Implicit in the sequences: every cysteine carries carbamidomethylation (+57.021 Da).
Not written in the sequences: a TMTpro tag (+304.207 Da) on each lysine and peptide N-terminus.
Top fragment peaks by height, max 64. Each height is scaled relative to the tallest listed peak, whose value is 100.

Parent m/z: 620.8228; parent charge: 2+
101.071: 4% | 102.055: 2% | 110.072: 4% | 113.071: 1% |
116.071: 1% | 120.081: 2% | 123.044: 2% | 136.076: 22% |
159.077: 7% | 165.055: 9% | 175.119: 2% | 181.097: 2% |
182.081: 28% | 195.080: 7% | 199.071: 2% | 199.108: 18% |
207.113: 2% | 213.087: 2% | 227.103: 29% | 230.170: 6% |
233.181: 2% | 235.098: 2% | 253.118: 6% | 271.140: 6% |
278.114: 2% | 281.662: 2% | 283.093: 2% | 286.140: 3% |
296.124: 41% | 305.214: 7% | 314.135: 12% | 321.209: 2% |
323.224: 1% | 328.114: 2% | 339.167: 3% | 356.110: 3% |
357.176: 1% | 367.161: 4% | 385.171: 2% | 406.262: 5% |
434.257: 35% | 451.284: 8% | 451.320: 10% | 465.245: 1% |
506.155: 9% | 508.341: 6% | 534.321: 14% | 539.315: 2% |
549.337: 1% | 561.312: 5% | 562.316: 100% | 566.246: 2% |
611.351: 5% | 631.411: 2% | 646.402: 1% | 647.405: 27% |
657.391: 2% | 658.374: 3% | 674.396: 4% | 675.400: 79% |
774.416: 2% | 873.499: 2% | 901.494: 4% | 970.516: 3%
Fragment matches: Q immonium = 101.071, E immonium = 102.055, Y immonium = 136.076, SA internal = 159.077, y1 = 182.081, PE-CO internal = 199.108, PE internal = 227.103, y2 = 253.118, PES-H2O internal = 296.124, cleaved tag = 305.214, PES internal = 314.135, PESA internal = 385.171, a1 = 406.262, b1 = 434.257, a2 = 534.321, b2 = 562.316, y5 = 566.246, a3 = 647.405, b3-H2O = 657.391, b3-NH3 = 658.374, b3 = 675.400, a5 = 873.499, b5 = 901.494, b6-H2O = 970.516
Ranked matches: {"EQLPESAY": "99%"}
Modified residues: only the fixed ones
Error: +0.2 ppm
Matched intensity: 77%
Taxon: Homo sapiens
Peptide ends: one end was not made by the enzyme
Residues the ladder does not order: P4-E5

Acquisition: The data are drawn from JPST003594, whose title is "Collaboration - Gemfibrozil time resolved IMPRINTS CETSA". The sample is from Homo sapiens. Conditions of this sample: strain: PC3; fraction: 18. The digestion used trypsin. Precursors were fragmented using HCD; instrument: Q Exactive.